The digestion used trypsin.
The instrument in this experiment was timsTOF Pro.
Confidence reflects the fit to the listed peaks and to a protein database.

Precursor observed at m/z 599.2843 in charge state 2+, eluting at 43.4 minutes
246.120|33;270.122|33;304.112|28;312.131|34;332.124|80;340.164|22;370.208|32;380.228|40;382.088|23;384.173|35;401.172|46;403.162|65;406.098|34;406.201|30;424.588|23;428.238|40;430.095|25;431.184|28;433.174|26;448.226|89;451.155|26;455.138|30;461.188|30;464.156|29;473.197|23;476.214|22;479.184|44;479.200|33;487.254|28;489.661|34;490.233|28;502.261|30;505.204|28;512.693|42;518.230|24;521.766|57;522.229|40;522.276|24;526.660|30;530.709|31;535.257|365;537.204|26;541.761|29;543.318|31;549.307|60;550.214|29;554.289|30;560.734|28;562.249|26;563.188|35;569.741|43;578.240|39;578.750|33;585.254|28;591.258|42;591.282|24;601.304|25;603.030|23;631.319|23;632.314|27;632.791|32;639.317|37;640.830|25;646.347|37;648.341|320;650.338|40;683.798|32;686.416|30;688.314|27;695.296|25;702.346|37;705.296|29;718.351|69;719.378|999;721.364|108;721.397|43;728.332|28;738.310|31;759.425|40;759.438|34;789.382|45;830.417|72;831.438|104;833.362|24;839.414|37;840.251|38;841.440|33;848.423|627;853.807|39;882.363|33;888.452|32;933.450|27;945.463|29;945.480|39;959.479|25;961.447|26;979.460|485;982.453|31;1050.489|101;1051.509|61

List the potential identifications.
FAMEALSC[Carbamidomethyl]IR
Estimated probability: 99%

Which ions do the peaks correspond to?
448.23 is y3; 535.26 is y4; 648.34 is y5; 719.38 is y6; 848.42 is y7; 979.46 is y8; 490.23 is y8++; 1050.49 is y9; 479.20 is b4; 518.23 is y4-NH3; 631.32 is y5-NH3; 702.35 is y6-NH3; 830.42 is y7-H2O; 961.45 is y8-H2O; 461.19 is b4-H2O; 332.12 is internal AME; 403.16 is internal AMEA

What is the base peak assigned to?
The ion observed at m/z 719.378 is y6. It represents the last 6 residues (ALSCIR), charge 1+.